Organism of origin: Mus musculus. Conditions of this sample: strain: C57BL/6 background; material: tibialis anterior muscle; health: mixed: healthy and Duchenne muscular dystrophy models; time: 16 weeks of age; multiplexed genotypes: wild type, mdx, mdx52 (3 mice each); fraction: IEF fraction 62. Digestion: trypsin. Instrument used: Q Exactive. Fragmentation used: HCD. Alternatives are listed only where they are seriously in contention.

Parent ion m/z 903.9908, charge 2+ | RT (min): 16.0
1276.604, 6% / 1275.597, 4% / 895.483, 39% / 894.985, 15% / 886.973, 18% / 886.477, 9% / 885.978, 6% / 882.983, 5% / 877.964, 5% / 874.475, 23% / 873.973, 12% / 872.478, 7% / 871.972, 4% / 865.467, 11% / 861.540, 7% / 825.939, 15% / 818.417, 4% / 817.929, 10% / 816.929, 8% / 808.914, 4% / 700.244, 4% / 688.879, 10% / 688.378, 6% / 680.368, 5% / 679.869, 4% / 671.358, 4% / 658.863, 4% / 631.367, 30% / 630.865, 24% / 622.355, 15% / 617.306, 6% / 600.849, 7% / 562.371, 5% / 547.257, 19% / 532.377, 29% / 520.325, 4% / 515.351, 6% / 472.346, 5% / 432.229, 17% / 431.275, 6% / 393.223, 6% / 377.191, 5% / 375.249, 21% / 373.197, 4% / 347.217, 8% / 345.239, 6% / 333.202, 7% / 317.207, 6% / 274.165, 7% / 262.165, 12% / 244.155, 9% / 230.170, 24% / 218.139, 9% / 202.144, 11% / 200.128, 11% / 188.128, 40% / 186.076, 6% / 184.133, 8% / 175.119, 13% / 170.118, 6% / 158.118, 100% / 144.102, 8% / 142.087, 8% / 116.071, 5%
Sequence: [TMT6plex]-SDDNRESLEK[TMT6plex]R
Match probability: 0.99
Modified residues: a TMT 6/10/11-plex tag on the N-terminus and a TMT 6/10/11-plex tag on K10 | Chemical formula: C68[13C]8H129N21[15N]2O27 | Precursor error: +1.8 ppm | Matched intensity: 38% | Source protein: UMP-CMP kinase (Cmpk1, Q9DBP5) | Position in protein: 141-151 | Protein's organism: Mus musculus | Residues the ladder does not order: S1-D2, N4-E6, S7-E9
Peak identities:
| m/z | ion |
|---|---|
| 175.119 | y1 |
| 230.170 | cleaved tag |
| 431.275 | y5++ |
| 432.229 | b2 |
| 515.351 | y2-NH3 |
| 532.377 | y2 |
| 547.257 | b3 |
| 622.355 | y8-NH3++ |
| 630.865 | y8++ |
| 631.367 | y8++ M+1 |
| 679.869 | y9-NH3++ |
| 680.368 | y9-NH3++ M+1 |
| 688.378 | y9++ |
| 688.879 | y9++ M+1 |
| 816.929 | b10++ |
| 861.540 | y5 |
| 894.985 | p-H2O++ |
| 895.483 | p-NH3++ |
| 1275.597 | b9 |
| 1276.604 | b9 M+1 |